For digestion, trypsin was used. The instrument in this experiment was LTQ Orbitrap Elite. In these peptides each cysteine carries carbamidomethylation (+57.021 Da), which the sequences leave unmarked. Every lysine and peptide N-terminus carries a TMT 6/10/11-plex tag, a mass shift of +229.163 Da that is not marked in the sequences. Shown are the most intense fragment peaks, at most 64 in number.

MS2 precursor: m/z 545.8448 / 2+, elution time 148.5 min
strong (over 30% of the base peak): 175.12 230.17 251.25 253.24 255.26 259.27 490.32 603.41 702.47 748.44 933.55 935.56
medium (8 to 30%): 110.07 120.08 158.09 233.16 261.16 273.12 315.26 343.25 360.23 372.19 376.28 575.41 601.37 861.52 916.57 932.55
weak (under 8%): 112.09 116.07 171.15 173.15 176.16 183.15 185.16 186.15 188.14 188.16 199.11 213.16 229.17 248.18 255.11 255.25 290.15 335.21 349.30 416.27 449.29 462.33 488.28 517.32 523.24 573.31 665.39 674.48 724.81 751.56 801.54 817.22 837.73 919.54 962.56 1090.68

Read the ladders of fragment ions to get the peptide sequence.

With a charge of 2+, the precursor at m/z 545.8448 amounts to 1089.675 Da as a neutral molecule.

The y series is read from the C-terminus and starts from water plus a proton (19.018):
y1 175.12: +156.10 = R
y2 290.15: +115.03 = D
y4 488.28: +198.13 = a mass that would fit V + V
y5 601.37: +113.09 = L/I
y6 748.44: +147.07 = F
Last y ion to MH+: 342.24 = L/I with the terminal +229.16

b series, read from the N-terminus, beginning at a proton (1.007):
b1 343.25: +342.24 = L/I with the terminal +229.16
b2 490.32: +147.07 = F
b3 603.41: +113.09 = L/I
b4 702.47: +99.06 = V
b5 801.54: +99.07 = V
b6 916.57: +115.03 = D
MH+ less water exceeds the last b ion by 156.10, corresponding to R

The spectrum matches LFLVVDR, whose calculated mass is 1089.675 Da. Note that the steps do not separate L from I.

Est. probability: 99%
Assigned peaks: imm(R-17) 112.09, imm(F) 120.08, y1-17 158.09, y1 175.12, tag ion 230.17, y2-17 273.12, y2 290.15, a1 315.26, b1 343.25, FLV internal 360.23, y3-17 372.19, a2 462.33, y4 488.28, b2 490.32, a3 575.41, y5 601.37, b3 603.41, a4 674.48, b4 702.47, y6 748.44, b5 801.54, b6 916.57, prec 1090.68